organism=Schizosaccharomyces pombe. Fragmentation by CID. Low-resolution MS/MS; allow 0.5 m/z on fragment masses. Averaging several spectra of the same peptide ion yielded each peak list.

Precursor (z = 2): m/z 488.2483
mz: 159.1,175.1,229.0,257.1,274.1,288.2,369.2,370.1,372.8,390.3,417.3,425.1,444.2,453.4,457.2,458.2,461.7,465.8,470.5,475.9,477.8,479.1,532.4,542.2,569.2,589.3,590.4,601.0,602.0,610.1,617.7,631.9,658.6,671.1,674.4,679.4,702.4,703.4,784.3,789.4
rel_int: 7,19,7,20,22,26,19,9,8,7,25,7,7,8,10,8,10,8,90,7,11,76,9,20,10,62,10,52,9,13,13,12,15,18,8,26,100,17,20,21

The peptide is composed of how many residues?
Length: 8 residues.

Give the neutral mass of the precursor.
Neutral mass = 2 × (m/z − 1.00728) = 974.482 Da.

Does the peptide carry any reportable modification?
The answer is no.

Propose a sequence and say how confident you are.
WSLGDELR [99%]

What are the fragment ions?
702.4	y6+
479.1	precursor-H2O++
589.3	y5+
288.2	y2+
417.3	y3+
274.1	b2+
789.4	y7+
369.2	b3-H2O+
175.1	y1+
703.4	y6+ iso1
590.4	y5+ iso1
532.4	y4+
444.2	b4+

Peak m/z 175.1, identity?
The signal at m/z 175.1 is annotated y1+: the last residue (R), charge 1+.